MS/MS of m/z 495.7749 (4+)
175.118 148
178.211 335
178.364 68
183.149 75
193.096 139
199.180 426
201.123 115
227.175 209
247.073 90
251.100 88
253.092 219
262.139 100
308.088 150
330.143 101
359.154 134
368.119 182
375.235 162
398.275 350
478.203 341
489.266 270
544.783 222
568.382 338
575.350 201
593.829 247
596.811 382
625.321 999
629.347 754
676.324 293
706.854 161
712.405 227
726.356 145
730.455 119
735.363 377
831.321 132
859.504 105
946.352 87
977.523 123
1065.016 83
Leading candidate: KVAVIGYGSQGHAHSLSLR
Match confidence: 99%
Mods: none; Error: +0.2 ppm; Matched intensity: 49%; Cleavages seen: 10 of 18; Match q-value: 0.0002; Protein match: Ketol-acid reductoisomerase (NADP(+)) (ilvC, A0QUX8); Location: 20-38; Organism: Mycolicibacterium smegmatis; Neutral mass: 1979.070 Da; Residues whose order the peaks leave open: K1-V4, S9-Q10, G11-A13, S15-L16, S17-L18
Marked peaks: y1 (175.118), y3 (375.235), y5 (575.350), y6 (712.405), y9 (977.523), y9^2+ (489.266), y11^2+ (596.811), y12^2+ (625.321), y13^2+ (706.854), y14^2+ (735.363), b4 (398.275), b6 (568.382), y10-NH3^2+ (544.783), y14-H2O^2+ (726.356), internal SL (201.123)

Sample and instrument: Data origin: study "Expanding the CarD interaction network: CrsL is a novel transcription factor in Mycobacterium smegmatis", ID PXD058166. Derived from Mycolicibacterium smegmatis. Enzyme: trypsin. The instrument was Orbitrap Fusion Lumos, and the fragmentation method was HCD.